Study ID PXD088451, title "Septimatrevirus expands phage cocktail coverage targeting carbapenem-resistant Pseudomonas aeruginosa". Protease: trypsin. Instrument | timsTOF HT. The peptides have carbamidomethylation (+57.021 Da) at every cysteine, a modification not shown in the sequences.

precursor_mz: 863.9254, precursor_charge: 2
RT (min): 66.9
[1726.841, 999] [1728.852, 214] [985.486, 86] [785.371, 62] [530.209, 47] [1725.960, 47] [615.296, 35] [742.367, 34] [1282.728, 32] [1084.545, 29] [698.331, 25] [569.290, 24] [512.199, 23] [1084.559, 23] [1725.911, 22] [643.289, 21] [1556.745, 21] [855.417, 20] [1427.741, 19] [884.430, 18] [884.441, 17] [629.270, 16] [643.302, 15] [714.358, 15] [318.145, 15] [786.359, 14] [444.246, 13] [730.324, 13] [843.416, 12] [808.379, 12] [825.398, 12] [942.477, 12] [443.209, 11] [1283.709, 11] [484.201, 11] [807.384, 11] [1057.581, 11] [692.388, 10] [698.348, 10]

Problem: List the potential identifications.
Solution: IGEN[Deamidated]DLVTVSEHAWR 0.95

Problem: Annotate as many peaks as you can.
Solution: 1726.84 = parent, 985.49 = y8, 785.37 = y6, 530.21 = b5, 615.30 = a6, 742.37 = b7, 698.33 = y5, 569.29 = y4, 512.20 = b5-H2O, 1084.56 = y9, 643.29 = b6, 1556.75 = y13, 855.42 = parent-NH3++, 884.44 = y7, 714.36 = y12++, 843.42 = b8, 825.40 = b8-H2O, 942.48 = b9, 807.38 = y14++

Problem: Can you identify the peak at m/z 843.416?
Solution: At m/z 843.416 the ion is b8, which denotes the first 8 residues (IGENDLVT), charge 1+.

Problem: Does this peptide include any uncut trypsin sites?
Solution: No missed sites.

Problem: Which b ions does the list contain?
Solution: b5, b6, b7, b8 and b9.